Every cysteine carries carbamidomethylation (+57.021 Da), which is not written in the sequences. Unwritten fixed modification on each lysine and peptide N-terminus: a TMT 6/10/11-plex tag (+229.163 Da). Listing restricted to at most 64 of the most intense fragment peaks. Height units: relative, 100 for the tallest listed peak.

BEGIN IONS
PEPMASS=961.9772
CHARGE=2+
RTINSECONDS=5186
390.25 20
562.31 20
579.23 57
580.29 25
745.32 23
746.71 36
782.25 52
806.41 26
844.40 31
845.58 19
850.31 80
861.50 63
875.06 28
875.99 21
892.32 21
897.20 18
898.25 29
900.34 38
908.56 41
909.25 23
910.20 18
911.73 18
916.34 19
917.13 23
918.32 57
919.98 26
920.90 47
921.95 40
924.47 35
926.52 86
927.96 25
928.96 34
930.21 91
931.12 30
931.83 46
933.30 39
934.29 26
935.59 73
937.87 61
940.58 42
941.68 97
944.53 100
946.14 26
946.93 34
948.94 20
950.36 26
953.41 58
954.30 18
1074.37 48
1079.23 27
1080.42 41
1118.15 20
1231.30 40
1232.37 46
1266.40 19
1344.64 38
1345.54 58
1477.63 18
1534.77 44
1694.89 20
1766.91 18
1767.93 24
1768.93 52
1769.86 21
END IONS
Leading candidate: CGPNSVCINLPGSYR (prob. 90%)
Modifications: only the fixed ones
Mass error: +3.0 ppm
Share of listed intensity explained: 13%
Backbone bonds with an ion: 5 of 14
Protein: Nidogen-2 (NID2, Q14112)
Position in protein: 812-826
Neutral mass: 1921.940 Da
Explained peaks: 953.41: precursor-H2O(2+), 579.23: y5, 1344.64: b10, 844.40: b6, 806.41: y7, 580.29: y5 isotope, 745.32: b5, 562.31: y5-NH3, 390.25: b1, 845.58: b6 isotope

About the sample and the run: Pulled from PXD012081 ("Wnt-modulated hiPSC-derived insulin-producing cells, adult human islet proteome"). This sample is of Homo sapiens origin. Recorded for this sample: run type: fraction series; material: hiPSC-derived pancreatic endocrine cells and adult pancreatic islets (mixed in TMT pool); extract: basic pH reversed-phase peptide fraction. Protein digestion was performed with trypsin. The measurements used Orbitrap Fusion as the mass spectrometer and CID for fragmentation. Fragments were measured at unit resolution, so match them within 0.5 m/z.